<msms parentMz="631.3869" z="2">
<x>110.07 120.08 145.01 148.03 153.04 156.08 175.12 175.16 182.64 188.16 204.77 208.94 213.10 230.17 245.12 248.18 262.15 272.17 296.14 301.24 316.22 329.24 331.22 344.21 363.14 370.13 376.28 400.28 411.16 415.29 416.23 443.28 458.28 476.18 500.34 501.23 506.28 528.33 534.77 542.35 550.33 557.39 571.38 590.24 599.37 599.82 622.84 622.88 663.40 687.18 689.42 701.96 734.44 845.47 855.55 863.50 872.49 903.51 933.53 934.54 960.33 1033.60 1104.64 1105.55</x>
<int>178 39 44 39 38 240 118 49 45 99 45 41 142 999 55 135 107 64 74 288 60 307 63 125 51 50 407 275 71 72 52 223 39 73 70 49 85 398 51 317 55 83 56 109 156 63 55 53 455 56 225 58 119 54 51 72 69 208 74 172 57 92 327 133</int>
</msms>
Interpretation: (tmt)-VAQAPW(kyn)K(tmt), 90%
Modified residues: a TMT 6/10/11-plex tag on the N-terminus, oxidation to kynurenine on W6 and a TMT 6/10/11-plex tag on K7; Monoisotopic mass: 1260.7596 Da; Error: -0.3 ppm; Share of listed intensity explained: 43%; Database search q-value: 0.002; Observed mass: 1260.759 Da; Order not shown by the fragments: P5-W6
Labelled peaks:
tag ion: 230.17
a1: 301.24
b1: 329.24
y1: 376.28
b2: 400.28
a3: 500.34
b3: 528.33
a4: 571.38
b4: 599.37
y3: 663.40
y4: 734.44
y5-NH3: 845.47
y6: 933.53

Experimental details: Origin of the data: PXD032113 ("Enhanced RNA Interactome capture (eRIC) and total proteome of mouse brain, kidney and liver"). Sampled organism(s): Mus musculus. Experimental condition: strain: C57BL/6J; genotype: wild type. The sample was digested using trypsin. Acquired on Orbitrap Fusion Lumos.